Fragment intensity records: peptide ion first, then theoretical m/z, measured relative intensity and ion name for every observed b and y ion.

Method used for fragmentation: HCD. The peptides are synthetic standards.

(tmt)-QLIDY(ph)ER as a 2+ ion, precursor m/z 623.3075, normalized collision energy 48
- Mz 175.119 ab 100 ion y1
- Mz 304.162 ab 7 ion y2
- Mz 358.229 ab 68 ion b1
- Mz 471.313 ab 36 ion b2
- Mz 547.191 ab 26 ion y3
- Mz 584.397 ab 7 ion b3
- Mz 662.218 ab 5 ion y4
- Mz 699.424 ab 23 ion b4
- Mz 775.302 ab 3 ion y5
- Mz 888.386 ab 3 ion y6
- Mz 1071.496 ab 2 ion b6

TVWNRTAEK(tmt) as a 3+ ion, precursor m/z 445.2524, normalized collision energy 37
- Mz 201.123 ab 6 ion b2
- Mz 376.276 ab 14 ion y1
- Mz 417.256 ab 2 ion y5^2
- Mz 474.277 ab 19 ion y6^2
- Mz 505.318 ab 6 ion y2
- Mz 567.317 ab 100 ion y7^2
- Mz 576.355 ab 7 ion y3
- Mz 616.851 ab 5 ion y8^2
- Mz 677.403 ab 10 ion y4

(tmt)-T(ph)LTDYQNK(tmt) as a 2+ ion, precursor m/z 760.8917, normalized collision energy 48
- Mz 376.276 ab 100 ion y1
- Mz 411.184 ab 24 ion b1
- Mz 490.319 ab 73 ion y2
- Mz 618.377 ab 26 ion y3
- Mz 740.343 ab 3 ion b4
- Mz 781.441 ab 30 ion y4
- Mz 896.468 ab 7 ion y5
- Mz 997.515 ab 6 ion y6
- Mz 1110.599 ab 2 ion y7

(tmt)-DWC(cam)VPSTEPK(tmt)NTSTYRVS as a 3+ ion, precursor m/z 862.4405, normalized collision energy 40
- Mz 205.118 ab 3 ion y2
- Mz 345.197 ab 100 ion b1
- Mz 361.219 ab 5 ion y3
- Mz 524.283 ab 5 ion y4
- Mz 531.276 ab 27 ion b2
- Mz 625.330 ab 4 ion y5
- Mz 691.307 ab 61 ion b3
- Mz 712.362 ab 5 ion y6
- Mz 755.907 ab 2 ion y11^2
- Mz 790.376 ab 30 ion b4
- Mz 806.431 ab 2 ion y12^2
- Mz 813.410 ab 4 ion y7
- Mz 829.934 ab 1 ion b10^2
- Mz 849.947 ab 1 ion y13^2
- Mz 886.956 ab 2 ion b11^2
- Mz 898.473 ab 9 ion y14^2
- Mz 927.453 ab 5 ion y8
- Mz 948.007 ab 1 ion y15^2
- Mz 974.460 ab 2 ion b6
- Mz 980.996 ab 1 ion b13^2
- Mz 1028.023 ab 1 ion y16^2
- Mz 1075.508 ab 2 ion b7
- Mz 1113.051 ab 1 ion b15^2
- Mz 1121.062 ab 1 ion y17^2
- Mz 1204.551 ab 3 ion b8
- Mz 1381.764 ab 7 ion y10
- Mz 1795.939 ab 4 ion y14

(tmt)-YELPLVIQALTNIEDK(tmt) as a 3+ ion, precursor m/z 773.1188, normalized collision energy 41
- Mz 376.276 ab 48 ion y1
- Mz 393.234 ab 7 ion b1
- Mz 491.303 ab 23 ion y2
- Mz 522.276 ab 34 ion b2
- Mz 620.345 ab 40 ion y3
- Mz 635.360 ab 75 ion b3
- Mz 732.413 ab 15 ion b4
- Mz 733.429 ab 19 ion y4
- Mz 845.497 ab 100 ion b5
- Mz 847.472 ab 18 ion y5
- Mz 944.565 ab 76 ion b6
- Mz 948.520 ab 17 ion y6
- Mz 1057.650 ab 17 ion b7
- Mz 1061.604 ab 6 ion y7
- Mz 1132.641 ab 4 ion y8
- Mz 1185.708 ab 3 ion b8
- Mz 1256.745 ab 2 ion b9
- Mz 1260.700 ab 1 ion y9